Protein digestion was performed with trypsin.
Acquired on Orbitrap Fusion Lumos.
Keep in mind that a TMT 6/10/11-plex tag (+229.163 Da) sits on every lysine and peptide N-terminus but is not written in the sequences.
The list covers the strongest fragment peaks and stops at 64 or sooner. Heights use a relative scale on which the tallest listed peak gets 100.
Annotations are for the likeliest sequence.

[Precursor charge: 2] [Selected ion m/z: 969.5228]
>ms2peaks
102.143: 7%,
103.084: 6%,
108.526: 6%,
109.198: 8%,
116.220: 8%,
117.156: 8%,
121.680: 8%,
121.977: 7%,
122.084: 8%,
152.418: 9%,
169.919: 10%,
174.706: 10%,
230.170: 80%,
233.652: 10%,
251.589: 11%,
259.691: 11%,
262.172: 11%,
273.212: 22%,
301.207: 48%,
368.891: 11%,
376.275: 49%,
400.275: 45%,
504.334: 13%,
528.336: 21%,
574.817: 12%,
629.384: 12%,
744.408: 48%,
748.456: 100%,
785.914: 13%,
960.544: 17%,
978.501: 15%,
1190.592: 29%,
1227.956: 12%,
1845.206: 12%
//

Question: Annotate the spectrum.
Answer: y4 = 748.456 | cleaved tag = 230.170 | y1 = 376.275 | b1 = 301.207 | b5 = 744.408 | b2 = 400.275 | b9 = 1190.592 | a1 = 273.212 | b3 = 528.336 | y6 = 960.544 | b7 = 978.501 | y2 = 504.334 | b4 = 629.384

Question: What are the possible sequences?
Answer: AVQTDFSPDPFQK
P(correct): 99%
Other contenders: n/a

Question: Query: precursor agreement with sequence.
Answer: The theoretical m/z is 969.5223, which gives an error of +0.5 ppm.

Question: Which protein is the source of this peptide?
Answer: Prolactin regulatory element-binding protein (PREB, A0A8C0MJ77), residues 147 to 159.

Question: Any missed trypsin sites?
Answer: No missed sites.